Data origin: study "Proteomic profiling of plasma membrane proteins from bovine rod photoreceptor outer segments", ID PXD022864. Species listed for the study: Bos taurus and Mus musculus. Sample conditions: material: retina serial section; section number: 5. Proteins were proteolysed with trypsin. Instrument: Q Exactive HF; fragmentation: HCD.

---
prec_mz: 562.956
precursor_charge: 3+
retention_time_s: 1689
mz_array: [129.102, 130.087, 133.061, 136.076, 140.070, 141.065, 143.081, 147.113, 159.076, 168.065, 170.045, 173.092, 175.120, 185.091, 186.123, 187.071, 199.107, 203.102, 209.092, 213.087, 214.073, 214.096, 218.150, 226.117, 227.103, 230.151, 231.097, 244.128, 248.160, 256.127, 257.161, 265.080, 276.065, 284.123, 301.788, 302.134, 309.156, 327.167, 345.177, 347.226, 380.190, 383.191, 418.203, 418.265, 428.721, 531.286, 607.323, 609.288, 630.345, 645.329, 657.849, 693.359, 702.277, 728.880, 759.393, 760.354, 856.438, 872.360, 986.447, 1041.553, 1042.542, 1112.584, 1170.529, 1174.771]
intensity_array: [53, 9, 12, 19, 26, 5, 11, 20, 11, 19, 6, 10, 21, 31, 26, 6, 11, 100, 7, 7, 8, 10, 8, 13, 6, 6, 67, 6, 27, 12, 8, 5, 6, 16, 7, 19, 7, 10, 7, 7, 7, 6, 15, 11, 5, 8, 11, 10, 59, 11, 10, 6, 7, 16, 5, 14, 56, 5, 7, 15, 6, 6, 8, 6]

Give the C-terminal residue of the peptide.
K = lysine.

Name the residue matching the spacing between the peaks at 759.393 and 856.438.
Peak-to-peak difference 97.045; matches proline (P), residue mass 97.053.

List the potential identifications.
TEAATTAGKPEPN[+0.9840]AVTK
Certainty: 98%

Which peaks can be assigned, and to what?
mz,ion
147.113,y1
248.160,y2
347.226,y3
418.265,y4
630.345,y6
759.393,y7
856.438,y8
428.721,y8^2+
1041.553,y10
1112.584,y11
607.323,y12^2+
657.849,y13^2+
693.359,y14^2+
728.880,y15^2+
231.097,b2
302.134,b3
129.102,y1-H2O
130.087,y1-NH3
230.151,y2-H2O
213.087,b2-H2O
284.123,b3-H2O
203.102,a2
143.081,internal AA
159.076,internal N[+0.9840]A-CO
173.092,internal AT
186.123,internal GK
187.071,internal N[+0.9840]A
199.107,internal PE-CO
209.092,internal PE-H2O
226.117,internal AAT-H2O
227.103,internal PE
244.128,internal AAT
257.161,internal AGK
345.177,internal AATT
383.191,internal PN[+0.9840]AV
609.288,internal PEPN[+0.9840]AV

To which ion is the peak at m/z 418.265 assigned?
The peak at m/z 418.265 is the ion y4, which here means the last 4 residues (AVTK), charge 1+.

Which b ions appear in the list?
b2 and b3.

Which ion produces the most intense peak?
m/z 203.102 is a2: the first 2 residues (TE), charge 1+, minus CO.

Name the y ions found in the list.
y1, y2, y3, y4, y6, y7, y8, y10, y11, y12, y13, y14 and y15.